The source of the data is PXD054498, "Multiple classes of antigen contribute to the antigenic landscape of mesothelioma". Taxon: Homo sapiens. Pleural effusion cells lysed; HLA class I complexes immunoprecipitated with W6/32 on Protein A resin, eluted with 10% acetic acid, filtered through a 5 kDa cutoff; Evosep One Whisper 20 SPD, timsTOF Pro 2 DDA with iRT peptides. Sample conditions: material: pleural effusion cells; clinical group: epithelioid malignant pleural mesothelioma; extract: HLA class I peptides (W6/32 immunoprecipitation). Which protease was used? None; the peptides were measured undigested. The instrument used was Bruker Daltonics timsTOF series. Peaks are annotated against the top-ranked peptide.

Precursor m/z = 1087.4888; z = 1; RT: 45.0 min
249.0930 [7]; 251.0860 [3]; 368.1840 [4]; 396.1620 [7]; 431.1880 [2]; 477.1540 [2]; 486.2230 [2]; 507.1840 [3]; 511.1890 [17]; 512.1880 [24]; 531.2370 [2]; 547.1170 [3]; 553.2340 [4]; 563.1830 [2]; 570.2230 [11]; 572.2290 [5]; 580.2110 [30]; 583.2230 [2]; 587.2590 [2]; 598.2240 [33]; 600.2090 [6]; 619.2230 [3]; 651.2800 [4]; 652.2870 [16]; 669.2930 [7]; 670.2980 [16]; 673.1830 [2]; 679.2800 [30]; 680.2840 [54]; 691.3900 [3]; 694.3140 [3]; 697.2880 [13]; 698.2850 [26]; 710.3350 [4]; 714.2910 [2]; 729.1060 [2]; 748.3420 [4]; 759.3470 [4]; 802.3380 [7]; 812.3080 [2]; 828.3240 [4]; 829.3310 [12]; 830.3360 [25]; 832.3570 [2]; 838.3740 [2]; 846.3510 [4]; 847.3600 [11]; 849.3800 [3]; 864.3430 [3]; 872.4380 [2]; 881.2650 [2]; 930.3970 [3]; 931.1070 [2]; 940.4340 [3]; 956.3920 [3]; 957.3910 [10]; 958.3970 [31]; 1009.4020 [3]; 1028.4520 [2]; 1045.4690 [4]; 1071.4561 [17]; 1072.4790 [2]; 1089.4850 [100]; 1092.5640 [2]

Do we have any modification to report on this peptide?
Yes, namely cyclisation to pyroglutamate on the N-terminus.

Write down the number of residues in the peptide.
9 amino acid residues.

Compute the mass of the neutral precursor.
From (m/z − 1.00728) × 1 we get 1086.482 Da.

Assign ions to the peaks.
m/z 598.2240: b5
m/z 580.2110: b5-H2O
m/z 679.2800: b6-H2O
m/z 511.1890: b4
m/z 697.2880: b6
m/z 570.2230: a5
m/z 249.0930: b2
m/z 669.2930: a6
m/z 396.1620: b3
m/z 828.3240: b7
m/z 956.3920: b8

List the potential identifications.
#1 (-17.03)-QHFDSVMQL | confident

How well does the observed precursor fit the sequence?
The error is +1.0 ppm relative to the theoretical m/z of 1087.4877.

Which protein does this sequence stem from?
MOB kinase activator 1A (MOB1A, Q9H8S9), residues 165 to 173.

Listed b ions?
b2, b3, b4, b5, b6, b7 and b8.

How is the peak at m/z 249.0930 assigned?
m/z 249.0930 is assigned as b2, that is, the first 2 residues (QH), charge 1+.